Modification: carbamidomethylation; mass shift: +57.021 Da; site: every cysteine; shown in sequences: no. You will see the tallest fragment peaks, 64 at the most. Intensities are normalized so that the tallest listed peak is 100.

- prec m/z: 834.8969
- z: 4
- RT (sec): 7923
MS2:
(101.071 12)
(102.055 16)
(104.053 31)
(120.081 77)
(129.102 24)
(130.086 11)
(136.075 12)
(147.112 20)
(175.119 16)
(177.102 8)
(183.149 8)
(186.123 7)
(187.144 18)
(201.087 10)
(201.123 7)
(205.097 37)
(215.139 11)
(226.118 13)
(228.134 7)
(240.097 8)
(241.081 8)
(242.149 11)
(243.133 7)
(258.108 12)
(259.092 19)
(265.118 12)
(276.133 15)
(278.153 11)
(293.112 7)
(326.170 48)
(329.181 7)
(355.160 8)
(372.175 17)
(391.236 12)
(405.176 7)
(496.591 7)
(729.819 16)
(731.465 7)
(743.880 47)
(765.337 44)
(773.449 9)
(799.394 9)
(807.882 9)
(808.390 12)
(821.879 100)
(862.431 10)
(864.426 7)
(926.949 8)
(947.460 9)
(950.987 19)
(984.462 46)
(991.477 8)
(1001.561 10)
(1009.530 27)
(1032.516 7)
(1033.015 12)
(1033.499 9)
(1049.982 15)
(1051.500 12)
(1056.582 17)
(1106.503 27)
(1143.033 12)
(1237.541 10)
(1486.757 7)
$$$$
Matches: {"FGAEELFKEPEGEEQEPQEMDIDEILKR at M+1": "probable"}
Mods: none
Calculated monoisotopic mass: 3334.5551 Da
Explained intensity: 35%
Cleavages seen: 8 of 27
Protein: Chromodomain-helicase-DNA-binding protein 1 (CHD1, O14646)
Taxon: Homo sapiens
Neutral mass: 3335.558 Da (M+1 peak)
Residues the ladder does not order: F1-G2, E5-E9, P10-E16, P17-M20, D21-I22, D23-K27
Fragment annotation:
imm. F 120.08
y12^2+ 743.88
b2 205.10
imm. M 104.05
int(EEL) 372.18
imm. E 102.06
y1 175.12
b3 276.13
imm. Q 101.07
int(GAE) 258.11
b9 1051.50
y19^2+ 1143.03
y8 1001.56
y13-H2O^2+ 799.39
b9-H2O 1033.50
y6 773.45
a2 177.10
int(QEP) 355.16
int(GAE-H2O) 240.10
b4 405.18
y12 1486.76
Likely also present: RIEREEEEEEEALPLDMMDEDDLQLMK (4+, m/z 834.63): y1 147.11, y2 278.15, y3 391.24, y7 862.43, y8 991.48, y9 1106.50, y10 1237.54

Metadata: Sample origin: Homo sapiens. Enzyme used for proteolysis: trypsin. Fragmentation | HCD.